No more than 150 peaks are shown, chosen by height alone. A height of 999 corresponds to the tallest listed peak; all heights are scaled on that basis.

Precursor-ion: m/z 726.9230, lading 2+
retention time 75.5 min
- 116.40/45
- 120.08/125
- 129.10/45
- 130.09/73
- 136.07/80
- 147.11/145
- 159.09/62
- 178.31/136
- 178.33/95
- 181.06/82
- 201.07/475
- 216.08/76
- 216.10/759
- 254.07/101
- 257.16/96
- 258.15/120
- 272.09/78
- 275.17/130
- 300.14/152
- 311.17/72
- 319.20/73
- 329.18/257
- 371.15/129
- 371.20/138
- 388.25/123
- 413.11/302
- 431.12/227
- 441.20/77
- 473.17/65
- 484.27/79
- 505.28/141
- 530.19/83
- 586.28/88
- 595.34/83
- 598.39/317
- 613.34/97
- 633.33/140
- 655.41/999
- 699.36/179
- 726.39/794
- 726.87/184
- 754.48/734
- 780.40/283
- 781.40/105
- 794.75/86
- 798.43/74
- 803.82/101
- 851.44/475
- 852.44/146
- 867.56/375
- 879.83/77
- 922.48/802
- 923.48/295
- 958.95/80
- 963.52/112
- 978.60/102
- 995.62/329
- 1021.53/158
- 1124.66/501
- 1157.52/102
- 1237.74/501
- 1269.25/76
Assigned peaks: 147.11 -> y1+ +K, 275.17 -> y2+ +Q, 388.25 -> y3+ +I, 598.39 -> y5+ +PL, 655.41 -> y6+ +G, 754.48 -> y7+ +V, 867.56 -> y8+ +L, 995.62 -> y9+ +Q, 1124.66 -> y10+ +E, 1237.74 -> y11+ +L, 216.10 -> b2+ +SQ, 329.18 -> b3+ +L, 586.28 -> b5+ +EQ, 699.36 -> b6+ +L, 798.43 -> b7+ +V, 129.10 -> y1-H2O+, 130.09 -> y1-NH3+, 257.16 -> y2-H2O+, 258.15 -> y2-NH3+, 978.60 -> y9-NH3+, 311.17 -> b3-H2O+, 441.20 -> b4-NH3+, 781.40 -> b7-NH3+, 484.27 -> int(LEQL)
Leading candidate: SQLEQLVGPLIQK (confidence 0.99)
Theoretical neutral mass: 1451.8348 Da | Intensity explained: 48%
Probable co-eluting peptide: DSC(nem)VAAFQWATK (2+, m/z 726.33): 319.20 -> y3+, 431.12 -> b3+, 505.28 -> y4+, 633.33 -> y5+, 780.40 -> y6+, 851.44 -> y7+, 922.48 -> y8+

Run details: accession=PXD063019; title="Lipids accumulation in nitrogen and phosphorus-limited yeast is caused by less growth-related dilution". The study covers Yarrowia lipolytica and Rhodotorula toruloides. Recorded for this sample: strain: IFO0880; material: cells; method: label-free data-dependent acquisition, Orbitrap Fusion Lumos. Enzyme: trypsin. These are HCD spectra.